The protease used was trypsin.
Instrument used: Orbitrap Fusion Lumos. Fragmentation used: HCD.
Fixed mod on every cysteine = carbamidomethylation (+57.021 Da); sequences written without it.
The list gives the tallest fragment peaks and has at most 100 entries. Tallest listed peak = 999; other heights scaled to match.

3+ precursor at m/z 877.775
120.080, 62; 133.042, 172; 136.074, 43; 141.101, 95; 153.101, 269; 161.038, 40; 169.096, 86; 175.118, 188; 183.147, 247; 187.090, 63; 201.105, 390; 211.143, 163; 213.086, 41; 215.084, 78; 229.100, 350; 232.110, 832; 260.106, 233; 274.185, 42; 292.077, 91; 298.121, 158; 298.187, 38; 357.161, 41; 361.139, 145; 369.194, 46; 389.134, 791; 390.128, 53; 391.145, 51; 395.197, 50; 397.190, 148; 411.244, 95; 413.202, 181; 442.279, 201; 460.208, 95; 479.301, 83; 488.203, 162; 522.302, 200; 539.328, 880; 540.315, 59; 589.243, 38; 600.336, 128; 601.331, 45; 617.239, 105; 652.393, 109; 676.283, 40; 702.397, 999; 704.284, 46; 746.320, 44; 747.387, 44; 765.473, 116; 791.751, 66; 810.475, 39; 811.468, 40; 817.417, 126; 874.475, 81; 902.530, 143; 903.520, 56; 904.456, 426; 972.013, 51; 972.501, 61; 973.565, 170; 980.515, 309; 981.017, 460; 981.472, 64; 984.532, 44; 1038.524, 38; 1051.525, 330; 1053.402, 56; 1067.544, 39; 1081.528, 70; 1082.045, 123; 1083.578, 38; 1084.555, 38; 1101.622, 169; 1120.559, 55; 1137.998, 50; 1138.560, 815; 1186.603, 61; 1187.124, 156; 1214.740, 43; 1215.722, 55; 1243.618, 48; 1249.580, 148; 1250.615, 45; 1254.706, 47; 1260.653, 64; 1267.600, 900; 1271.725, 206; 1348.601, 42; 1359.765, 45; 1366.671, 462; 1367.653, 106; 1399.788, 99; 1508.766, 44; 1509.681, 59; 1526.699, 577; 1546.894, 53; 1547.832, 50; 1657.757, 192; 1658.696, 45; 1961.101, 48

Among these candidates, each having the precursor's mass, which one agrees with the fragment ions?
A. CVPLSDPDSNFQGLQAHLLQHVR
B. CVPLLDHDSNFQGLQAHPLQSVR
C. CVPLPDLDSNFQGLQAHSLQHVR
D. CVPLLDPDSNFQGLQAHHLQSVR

CVPLSDPDSNFQGLQAHLLQHVR, candidate A. For the b and y ions, the match counts are 16 for A, 6 for B, 8 for C and 6 for D.

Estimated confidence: secure
Matched peaks: 175.12 is y1, 274.19 is y2, 411.24 is y3, 652.39 is y5, 765.47 is y6, 902.53 is y7, 973.57 is y8, 1101.62 is y9, 1271.73 is y11, 1399.79 is y12, 874.48 is y15^2+, 980.52 is y17^2+, 1081.53 is y19^2+, 1186.60 is y21^2+, 260.11 is b2, 357.16 is b3, 1254.71 is y11-NH3, 972.01 is y17-NH3^2+, 981.47 is b18-H2O^2+, 133.04 is a1, 232.11 is a2, 413.20 is int(PLSD), 120.08 is imm F, 981.02 is y17^2+ 13C
Further peaks fit a co-eluting peptide: APLNVQFSSPLPGEAVK [z=2] - 169.10 is b2, 600.34 is y6, 810.48 is y8, 984.53 is y10, 1508.77 is b15